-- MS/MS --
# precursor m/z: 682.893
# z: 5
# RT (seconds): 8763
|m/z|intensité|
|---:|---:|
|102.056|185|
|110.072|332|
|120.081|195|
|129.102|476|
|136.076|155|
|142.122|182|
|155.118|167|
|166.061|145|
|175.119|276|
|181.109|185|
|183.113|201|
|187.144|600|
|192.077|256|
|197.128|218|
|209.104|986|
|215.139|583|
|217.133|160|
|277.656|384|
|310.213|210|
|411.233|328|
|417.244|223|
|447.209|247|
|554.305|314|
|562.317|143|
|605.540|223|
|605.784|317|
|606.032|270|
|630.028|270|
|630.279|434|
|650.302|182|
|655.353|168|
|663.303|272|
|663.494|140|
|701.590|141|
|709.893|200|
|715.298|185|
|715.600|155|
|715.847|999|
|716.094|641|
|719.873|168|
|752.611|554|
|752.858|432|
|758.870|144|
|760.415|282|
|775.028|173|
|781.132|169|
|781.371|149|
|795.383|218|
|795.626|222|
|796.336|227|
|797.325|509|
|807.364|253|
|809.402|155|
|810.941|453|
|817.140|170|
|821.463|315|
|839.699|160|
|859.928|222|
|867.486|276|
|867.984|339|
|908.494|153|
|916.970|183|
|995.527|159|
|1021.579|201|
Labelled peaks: y1 175.119, y3 417.244, y4 554.305, y4^2+ 277.656, y7 821.463, y7^2+ 411.233, y8 908.494, y9 995.527, y10^2+ 562.317, y12^2+ 655.353, y13^2+ 719.873, b2 209.104, b8^2+ 447.209, a2 181.109, imm(E) 102.056, imm(H) 110.072, imm(F) 120.081
Candidates:
  AHSEKDQPPFGDS[Phospho]DDS[Phospho]VEADKSSPGIHLER (60%)
  AHS[Phospho]EKDQPPFGDSDDS[Phospho]VEADKSSPGIHLER (15%)
  AHS[Phospho]EKDQPPFGDS[Phospho]DDSVEADKSSPGIHLER (15%)
Protein match: Mediator of DNA damage checkpoint protein 1 (MDC1, Q14676)
Organism: Homo sapiens
Precursor neutral mass: 3409.429 Da

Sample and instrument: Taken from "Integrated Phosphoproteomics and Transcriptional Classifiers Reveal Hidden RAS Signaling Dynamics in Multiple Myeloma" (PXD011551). Taxonomy: Homo sapiens. Experimental condition: health: multiple myeloma; strain: AMO-1; extract: phosphopeptide enrichment (Fe3+-IMAC). The digestion used trypsin. MS instrument: Q Exactive Plus | fragmentation: HCD.